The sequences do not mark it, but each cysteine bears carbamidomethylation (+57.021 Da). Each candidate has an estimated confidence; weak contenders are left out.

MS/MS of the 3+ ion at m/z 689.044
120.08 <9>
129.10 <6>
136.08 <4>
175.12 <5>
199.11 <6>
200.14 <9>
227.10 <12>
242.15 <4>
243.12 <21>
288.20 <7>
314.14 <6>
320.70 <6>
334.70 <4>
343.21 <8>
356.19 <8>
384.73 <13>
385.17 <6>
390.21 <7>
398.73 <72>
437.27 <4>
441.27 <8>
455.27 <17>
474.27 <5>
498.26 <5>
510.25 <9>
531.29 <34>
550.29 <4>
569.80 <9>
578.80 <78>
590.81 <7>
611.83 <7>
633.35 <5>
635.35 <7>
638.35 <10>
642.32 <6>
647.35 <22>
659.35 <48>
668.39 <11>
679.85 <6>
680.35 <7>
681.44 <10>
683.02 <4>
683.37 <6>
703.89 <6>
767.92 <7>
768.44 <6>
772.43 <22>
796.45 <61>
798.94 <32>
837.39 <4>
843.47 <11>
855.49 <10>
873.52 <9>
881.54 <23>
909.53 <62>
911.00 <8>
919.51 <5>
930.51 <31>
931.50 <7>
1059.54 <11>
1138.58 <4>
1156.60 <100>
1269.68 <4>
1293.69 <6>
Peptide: PRLGPFQIPESAIQGGELR, confident
Modifications: none
Elemental formula: C92H149N27O27
Calculated monoisotopic mass: 2064.1116 Da
Intensity explained: 75%
Observed mass: 2064.110 Da
Marked peaks: immonium F (120.08); y1 (175.12); internal-PE-CO (199.11); internal-PE (227.10); internal-QI (242.15); y2 (288.20); internal-PES (314.14); b6²⁺ (334.70); internal-IQGG (356.19); internal-PESA (385.17); b7-NH3²⁺ (390.21); b7²⁺ (398.73); b8²⁺ (455.27); y4 (474.27); internal-PESAI (498.26); y5 (531.29); y11-H2O²⁺ (569.80); y11²⁺ (578.80); b11²⁺ (611.83); y12²⁺ (635.35); b12-H2O²⁺ (638.35); y6-NH3 (642.32); b12²⁺ (647.35); y6 (659.35); b6 (668.39); prec-NH3³⁺ (683.37); b13²⁺ (703.89); b14²⁺ (767.92); y7 (772.43); b7 (796.45); y8 (843.47); a8 (881.54); b8 (909.53); y10 (1059.54); y11-H2O (1138.58); y11 (1156.60); y12 (1269.68); b12 (1293.69)

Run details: Experimental condition: run type: standard. The spectra were recorded with HCD fragmentation. Source: synthetic peptides.